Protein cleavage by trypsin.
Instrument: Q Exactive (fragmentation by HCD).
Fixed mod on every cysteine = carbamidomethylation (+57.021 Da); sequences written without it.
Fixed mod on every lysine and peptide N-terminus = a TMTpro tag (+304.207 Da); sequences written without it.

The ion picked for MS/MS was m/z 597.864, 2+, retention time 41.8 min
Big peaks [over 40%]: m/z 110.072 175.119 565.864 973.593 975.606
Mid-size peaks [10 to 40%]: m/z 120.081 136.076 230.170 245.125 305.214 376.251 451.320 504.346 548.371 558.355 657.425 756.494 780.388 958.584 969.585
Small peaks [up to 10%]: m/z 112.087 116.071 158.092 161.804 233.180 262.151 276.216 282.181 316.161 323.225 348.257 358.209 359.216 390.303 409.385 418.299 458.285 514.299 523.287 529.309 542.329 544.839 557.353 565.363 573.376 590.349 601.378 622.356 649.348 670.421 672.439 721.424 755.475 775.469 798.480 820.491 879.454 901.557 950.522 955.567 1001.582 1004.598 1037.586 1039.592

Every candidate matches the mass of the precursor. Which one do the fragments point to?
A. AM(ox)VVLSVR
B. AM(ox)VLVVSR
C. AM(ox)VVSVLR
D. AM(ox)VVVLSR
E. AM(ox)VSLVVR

D, namely AM(ox)VVVLSR. The b and y ions that match come to 7 for A, 7 for B, 7 for C, 9 for D and 6 for E.

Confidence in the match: very strong
Annotation:
precursor-CH4SO²⁺	565.86
y1	175.12
whole tag	305.21
b1	376.25
b4-CH4SO	657.43
b5-CH4SO	756.49
y2-NH3	245.13
b3-CH4SO	558.36
b3	622.36
y6	672.44
y1-NH3	158.09
a1	348.26
y7-CH4SO	755.48
b4	721.42
y2	262.15
b2	523.29
immonium R-NH3	112.09
b5	820.49
y5	573.38
y3-NH3	358.21